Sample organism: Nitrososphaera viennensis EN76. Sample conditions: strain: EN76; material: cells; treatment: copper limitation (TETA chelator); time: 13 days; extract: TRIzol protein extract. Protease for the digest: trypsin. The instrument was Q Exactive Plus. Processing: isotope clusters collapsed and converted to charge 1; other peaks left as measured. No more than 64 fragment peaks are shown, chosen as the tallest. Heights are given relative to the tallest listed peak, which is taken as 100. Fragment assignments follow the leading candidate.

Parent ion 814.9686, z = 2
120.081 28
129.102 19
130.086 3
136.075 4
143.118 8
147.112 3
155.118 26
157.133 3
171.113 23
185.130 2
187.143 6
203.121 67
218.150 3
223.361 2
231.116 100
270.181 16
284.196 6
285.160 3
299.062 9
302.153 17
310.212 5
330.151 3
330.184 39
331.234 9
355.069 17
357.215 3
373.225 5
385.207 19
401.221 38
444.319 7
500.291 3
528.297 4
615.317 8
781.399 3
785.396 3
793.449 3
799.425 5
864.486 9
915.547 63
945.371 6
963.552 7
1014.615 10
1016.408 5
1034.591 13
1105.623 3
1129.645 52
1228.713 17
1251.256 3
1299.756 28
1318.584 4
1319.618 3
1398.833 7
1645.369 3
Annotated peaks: y1 147.112; y2 218.150; y3 331.234; y4 444.319; y9 915.547; y10 1014.615; y11 1129.645; y12 1228.713; y13 1299.756; b2 231.116; b3 330.184; b4 401.221; b5 500.291; b6 615.317; y1-H2O 129.102; y1-NH3 130.086; a2 203.121; a4 373.225; int. VA-CO 143.118; int. LA-CO 157.133; int. VA 171.113; int. LA 185.130; int. VAV 270.181; int. MVA 302.153; int. VAVD 385.207
Interpretation: VMVAVDVGTAELLLAK, probability 0.99
Precursor mass error: +0.5 ppm
Matched intensity: 74%
Taxon: Nitrososphaera viennensis
Neutral mass: 1627.923 Da